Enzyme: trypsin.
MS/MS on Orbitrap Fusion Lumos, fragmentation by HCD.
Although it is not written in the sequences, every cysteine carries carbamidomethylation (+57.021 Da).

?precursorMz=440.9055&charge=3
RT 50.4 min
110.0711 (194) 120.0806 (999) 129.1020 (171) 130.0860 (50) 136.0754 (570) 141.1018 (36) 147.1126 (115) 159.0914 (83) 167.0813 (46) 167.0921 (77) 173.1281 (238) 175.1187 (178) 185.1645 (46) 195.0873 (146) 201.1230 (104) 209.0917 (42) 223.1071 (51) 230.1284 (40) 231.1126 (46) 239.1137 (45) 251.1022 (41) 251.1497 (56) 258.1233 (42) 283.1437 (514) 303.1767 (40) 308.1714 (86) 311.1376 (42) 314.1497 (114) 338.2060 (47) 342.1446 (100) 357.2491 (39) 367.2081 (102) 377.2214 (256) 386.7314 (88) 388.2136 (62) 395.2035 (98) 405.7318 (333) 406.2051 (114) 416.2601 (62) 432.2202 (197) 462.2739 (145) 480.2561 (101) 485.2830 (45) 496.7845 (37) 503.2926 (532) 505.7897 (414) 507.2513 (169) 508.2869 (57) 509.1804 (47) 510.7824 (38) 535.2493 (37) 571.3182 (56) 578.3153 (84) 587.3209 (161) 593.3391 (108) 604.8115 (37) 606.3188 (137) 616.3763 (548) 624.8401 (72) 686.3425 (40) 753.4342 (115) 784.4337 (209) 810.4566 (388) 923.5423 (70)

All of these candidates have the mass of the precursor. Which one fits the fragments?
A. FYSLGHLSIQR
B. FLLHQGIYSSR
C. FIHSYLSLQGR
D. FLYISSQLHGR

A - FYSLGHLSIQR. The counts of b and y ions that match are 14 for A, 2 for B, 2 for C and 2 for D.

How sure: firm
Fragment assignments: {"110.0711": "immonium H", "120.0806": "immonium F", "136.0754": "immonium Y", "167.0921": "internal-GH-CO", "173.1281": "internal-SL-CO", "175.1187": "y1", "195.0873": "internal-GH", "201.1230": "internal-SL", "223.1071": "internal-YS-CO", "251.1022": "internal-YS", "251.1497": "internal-HL", "283.1437": "a2", "303.1767": "y2", "308.1714": "internal-LGH", "311.1376": "b2", "377.2214": "y6^2", "395.2035": "internal-SLGH", "405.7318": "y7^2", "416.2601": "y3", "462.2739": "y8^2", "485.2830": "y4-H2O", "496.7845": "y9-H2O^2", "503.2926": "y4", "505.7897": "y9^2", "578.3153": "y10-H2O^2", "587.3209": "y10^2", "616.3763": "y5", "753.4342": "y6", "810.4566": "y7", "923.5423": "y8"}